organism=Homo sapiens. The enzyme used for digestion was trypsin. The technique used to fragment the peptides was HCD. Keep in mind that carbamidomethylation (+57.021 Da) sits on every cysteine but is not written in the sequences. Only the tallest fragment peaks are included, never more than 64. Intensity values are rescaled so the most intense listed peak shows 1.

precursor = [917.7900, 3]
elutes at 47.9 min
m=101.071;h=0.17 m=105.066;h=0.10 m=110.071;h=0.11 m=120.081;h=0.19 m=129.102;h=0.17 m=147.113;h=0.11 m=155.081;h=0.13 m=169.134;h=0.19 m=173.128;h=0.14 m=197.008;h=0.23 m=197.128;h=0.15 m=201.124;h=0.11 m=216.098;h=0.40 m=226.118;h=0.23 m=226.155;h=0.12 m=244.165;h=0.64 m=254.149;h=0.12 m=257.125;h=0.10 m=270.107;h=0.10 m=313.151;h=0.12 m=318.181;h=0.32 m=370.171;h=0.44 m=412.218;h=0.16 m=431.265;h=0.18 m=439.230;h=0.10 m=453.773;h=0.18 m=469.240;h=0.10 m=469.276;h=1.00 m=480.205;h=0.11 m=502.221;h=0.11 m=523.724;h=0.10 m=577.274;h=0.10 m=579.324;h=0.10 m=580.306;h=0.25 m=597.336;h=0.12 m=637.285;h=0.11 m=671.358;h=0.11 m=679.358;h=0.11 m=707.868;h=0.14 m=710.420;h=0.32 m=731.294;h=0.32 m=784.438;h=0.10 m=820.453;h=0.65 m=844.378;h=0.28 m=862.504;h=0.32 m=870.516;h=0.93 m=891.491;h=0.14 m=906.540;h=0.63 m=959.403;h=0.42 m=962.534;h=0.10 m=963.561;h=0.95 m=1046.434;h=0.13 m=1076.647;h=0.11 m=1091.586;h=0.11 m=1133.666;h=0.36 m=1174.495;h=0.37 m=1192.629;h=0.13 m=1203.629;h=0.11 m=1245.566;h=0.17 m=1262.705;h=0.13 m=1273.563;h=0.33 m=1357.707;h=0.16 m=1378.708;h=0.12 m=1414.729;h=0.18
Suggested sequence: TREDNDLDSQVSQEGLGPVLQPQPK with an M+1 precursor
Confidence: 90%
Could also be: n/a
Calculated mass: 2749.3519 Da
Share of listed intensity explained: 62%
Backbone bonds with an ion: 17 of 24
Observed mass: 2750.348 Da (M+1 peak)
Fragment annotation: imm(Q) 101.071, y1-H2O 129.102, y1 147.113, int GP 155.081, int PV-CO 169.134, int PV 197.128, int SQ 216.098, int QP 226.118, y2-H2O 226.155, y2 244.165, int GPV 254.149, b3-NH3 370.171, y8 2+ 453.773, y4 469.276, b8 2+ 480.205, b4 502.221, b9 2+ 523.724, y5-NH3 580.306, y5 597.336, b11 2+ 637.285, y6 710.420, b6 731.294, b7 844.378, y8 906.540, b8 959.403, y9 963.561, b9 1046.434, y10 1076.647, y11 1133.666, b10 1174.495, a11 1245.566, y12 1262.705, b11 1273.563